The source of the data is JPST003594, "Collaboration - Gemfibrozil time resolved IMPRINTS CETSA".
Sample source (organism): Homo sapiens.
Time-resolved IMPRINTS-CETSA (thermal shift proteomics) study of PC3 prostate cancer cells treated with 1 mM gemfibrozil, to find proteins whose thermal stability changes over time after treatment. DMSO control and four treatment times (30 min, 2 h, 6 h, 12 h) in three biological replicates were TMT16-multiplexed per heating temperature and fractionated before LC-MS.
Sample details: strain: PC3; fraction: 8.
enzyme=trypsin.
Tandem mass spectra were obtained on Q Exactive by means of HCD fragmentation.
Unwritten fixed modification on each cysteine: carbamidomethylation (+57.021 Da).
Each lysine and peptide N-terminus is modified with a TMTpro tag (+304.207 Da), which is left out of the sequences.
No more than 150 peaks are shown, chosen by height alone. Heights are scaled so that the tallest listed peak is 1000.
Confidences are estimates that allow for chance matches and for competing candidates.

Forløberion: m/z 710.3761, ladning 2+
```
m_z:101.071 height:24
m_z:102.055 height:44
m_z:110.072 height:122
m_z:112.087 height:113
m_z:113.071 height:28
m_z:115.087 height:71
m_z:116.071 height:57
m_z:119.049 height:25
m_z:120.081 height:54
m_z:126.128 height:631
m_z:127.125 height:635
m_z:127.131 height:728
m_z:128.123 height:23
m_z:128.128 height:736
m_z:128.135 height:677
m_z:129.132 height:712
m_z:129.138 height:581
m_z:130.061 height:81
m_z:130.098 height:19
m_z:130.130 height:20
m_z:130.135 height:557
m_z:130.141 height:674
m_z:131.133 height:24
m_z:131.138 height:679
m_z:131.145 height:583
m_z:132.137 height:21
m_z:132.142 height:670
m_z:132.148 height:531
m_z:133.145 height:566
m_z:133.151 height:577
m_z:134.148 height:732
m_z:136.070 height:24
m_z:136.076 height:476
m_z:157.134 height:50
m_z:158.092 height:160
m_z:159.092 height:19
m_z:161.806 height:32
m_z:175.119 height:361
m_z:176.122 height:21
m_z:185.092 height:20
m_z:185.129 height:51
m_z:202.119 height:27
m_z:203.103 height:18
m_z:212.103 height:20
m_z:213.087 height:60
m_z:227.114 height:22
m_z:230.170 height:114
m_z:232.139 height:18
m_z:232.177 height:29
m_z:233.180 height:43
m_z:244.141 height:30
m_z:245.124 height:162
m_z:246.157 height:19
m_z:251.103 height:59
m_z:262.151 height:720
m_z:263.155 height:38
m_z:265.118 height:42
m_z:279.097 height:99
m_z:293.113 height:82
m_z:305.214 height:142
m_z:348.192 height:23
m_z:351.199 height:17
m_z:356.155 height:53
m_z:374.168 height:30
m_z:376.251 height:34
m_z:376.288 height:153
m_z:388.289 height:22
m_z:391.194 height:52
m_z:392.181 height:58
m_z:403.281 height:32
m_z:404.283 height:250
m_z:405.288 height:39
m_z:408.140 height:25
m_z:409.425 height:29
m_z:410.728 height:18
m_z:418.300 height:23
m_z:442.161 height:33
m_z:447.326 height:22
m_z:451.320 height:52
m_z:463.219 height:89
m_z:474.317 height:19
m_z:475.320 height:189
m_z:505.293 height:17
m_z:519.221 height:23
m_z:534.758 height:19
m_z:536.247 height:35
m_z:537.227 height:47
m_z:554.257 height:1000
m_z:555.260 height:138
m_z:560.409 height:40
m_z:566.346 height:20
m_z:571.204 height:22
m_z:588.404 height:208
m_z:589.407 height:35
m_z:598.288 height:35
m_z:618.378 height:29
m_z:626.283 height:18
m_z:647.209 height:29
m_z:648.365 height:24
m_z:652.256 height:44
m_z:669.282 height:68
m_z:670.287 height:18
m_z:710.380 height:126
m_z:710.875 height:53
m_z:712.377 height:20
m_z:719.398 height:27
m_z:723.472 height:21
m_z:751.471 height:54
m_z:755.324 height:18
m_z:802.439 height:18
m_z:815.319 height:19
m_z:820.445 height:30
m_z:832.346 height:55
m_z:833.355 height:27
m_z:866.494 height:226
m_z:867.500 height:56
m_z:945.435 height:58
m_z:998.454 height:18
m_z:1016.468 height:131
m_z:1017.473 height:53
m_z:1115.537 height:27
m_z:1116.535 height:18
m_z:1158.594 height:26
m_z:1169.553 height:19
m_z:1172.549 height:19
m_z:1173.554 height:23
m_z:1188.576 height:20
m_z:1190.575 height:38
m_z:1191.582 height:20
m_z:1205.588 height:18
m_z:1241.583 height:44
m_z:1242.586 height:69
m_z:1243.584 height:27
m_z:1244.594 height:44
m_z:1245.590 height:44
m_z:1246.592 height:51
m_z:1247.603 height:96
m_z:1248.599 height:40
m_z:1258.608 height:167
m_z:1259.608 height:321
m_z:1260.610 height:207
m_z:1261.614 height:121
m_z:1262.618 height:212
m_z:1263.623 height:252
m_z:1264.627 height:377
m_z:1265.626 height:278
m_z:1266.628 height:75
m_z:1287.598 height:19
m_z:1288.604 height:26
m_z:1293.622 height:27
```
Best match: VALYDYESR
Assignment confidence: firm, 99%
Alternatives: -
Modified residues: only the fixed ones | Formula: C58[13C]7H99N13[15N]2O20 | Intensity explained: 79% | Bond coverage: 8 of 8 | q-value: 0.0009 | Protein: Proto-oncogene tyrosine-protein kinase Src (SRC, P12931) | Residues: 90-98 | Organism: Homo sapiens | Neutral mass: 1418.738 Da | Stretches of unproven order: none
Peak identities: y4 = 554.257, reporter ion = 128.128, reporter ion = 134.148, reporter ion = 127.131, y2 = 262.151, reporter ion = 129.132, reporter ion = 131.138, reporter ion = 128.135, reporter ion = 130.141, reporter ion = 132.142, reporter ion = 127.125, reporter ion = 126.128, reporter ion = 131.145, reporter ion = 129.138, reporter ion = 133.151, reporter ion = 133.145, reporter ion = 130.135, reporter ion = 132.148, Y immonium = 136.076, y1 = 175.119, b1 = 404.283, b5 = 866.494, b3 = 588.404, b2 = 475.320, y2-NH3 = 245.124, y1-NH3 = 158.092, a1 = 376.288, intact tag = 305.214, y4 isotope = 555.260, y8 = 1016.468, p 2+ = 710.380, R-NH3 immonium = 112.087, int. YD = 279.097, int. ALYD = 463.219, int. YE = 293.113, y5 = 669.282, int. YD-CO = 251.103, y7 = 945.435, int. LYD = 392.181, b5 isotope = 867.500, y6 = 832.346, b4 = 751.471, y8 isotope = 1017.473, y3 = 391.194, int. AL = 185.129, int. AL-CO = 157.134, y4-NH3 = 537.227, y5-NH3 = 652.256, E immonium = 102.055, int. YE-CO = 265.118, a3 = 560.409, b1 isotope = 405.288, y2 isotope = 263.155, y4-H2O = 536.247, b3 isotope = 589.407, int. YDY = 442.161, y2-H2O = 244.141, y3-NH3 = 374.168, y6 isotope = 833.355, b7 = 1158.594, int. DYE = 408.140, reporter ion = 131.133, int. ALY = 348.192, reporter ion = 128.123, int. YDYE = 571.204, a2 = 447.326, reporter ion = 132.137, a4 = 723.472, y1 isotope = 176.122, reporter ion = 130.130, y6-NH3 = 815.319, y8-H2O = 998.454, y5 isotope = 670.287